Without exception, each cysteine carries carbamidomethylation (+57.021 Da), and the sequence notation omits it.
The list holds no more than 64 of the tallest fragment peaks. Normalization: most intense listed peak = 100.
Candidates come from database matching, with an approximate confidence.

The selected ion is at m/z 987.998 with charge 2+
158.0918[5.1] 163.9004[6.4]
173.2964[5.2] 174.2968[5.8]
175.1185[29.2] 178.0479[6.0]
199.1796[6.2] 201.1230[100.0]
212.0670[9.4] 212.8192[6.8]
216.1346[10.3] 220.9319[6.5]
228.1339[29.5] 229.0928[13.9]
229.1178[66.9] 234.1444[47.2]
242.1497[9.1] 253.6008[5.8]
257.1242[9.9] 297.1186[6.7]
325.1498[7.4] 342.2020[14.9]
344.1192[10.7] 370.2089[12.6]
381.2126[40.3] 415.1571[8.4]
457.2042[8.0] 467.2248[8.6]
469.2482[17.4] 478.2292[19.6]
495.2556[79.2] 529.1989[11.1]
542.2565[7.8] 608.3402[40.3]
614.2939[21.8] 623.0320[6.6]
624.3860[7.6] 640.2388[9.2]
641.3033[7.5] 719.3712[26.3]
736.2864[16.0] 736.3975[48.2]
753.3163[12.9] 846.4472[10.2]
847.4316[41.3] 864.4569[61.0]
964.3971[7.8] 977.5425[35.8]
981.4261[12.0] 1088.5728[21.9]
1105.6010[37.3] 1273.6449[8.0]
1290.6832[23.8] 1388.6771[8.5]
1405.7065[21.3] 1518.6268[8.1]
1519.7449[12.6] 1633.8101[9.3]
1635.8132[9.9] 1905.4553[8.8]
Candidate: DIINNDGQQIQQLNFSK
Estimated confidence: confident
Modified residues: none | Elemental formula: C84H135N25O30 | Calculated mass: 1973.9807 Da | Cleavages seen: 13 of 16 | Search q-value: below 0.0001 | Protein: DUF5977 domain-containing protein (Fjoh_2055, A5FI79) | Organism: Flavobacterium johnsoniae | Measured neutral mass: 1973.981 Da | Residues the ladder does not order: D1-I2, G7-Q8, S16-K17
Fragment annotation:
a2	201.1230
y2-H2O	216.1346
int IN	228.1339
int NN	229.0928
b2	229.1178
y2	234.1444
int QI	242.1497
int QQ	257.1242
b3	342.2020
int NND	344.1192
int QQI	370.2089
y3	381.2126
int NDGQ	415.1571
int INND	457.2042
y4-NH3	478.2292
y4	495.2556
y5	608.3402
y6-NH3	719.3712
y6	736.3975
y7-H2O	846.4472
y7-NH3	847.4316
y7	864.4569
y8	977.5425
b9-NH3	981.4261
y9-NH3	1088.5728
y9	1105.6010
y11-NH3	1273.6449
y11	1290.6832
y12-NH3	1388.6771
y12	1405.7065
y13	1519.7449

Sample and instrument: The analysed material came from Flavobacterium johnsoniae UW101. Experimental condition: strain: UW101; extract: SDS-PAGE gel bands, trypsin digest. The protease used was trypsin. The mass spectrometer was Orbitrap Fusion Lumos.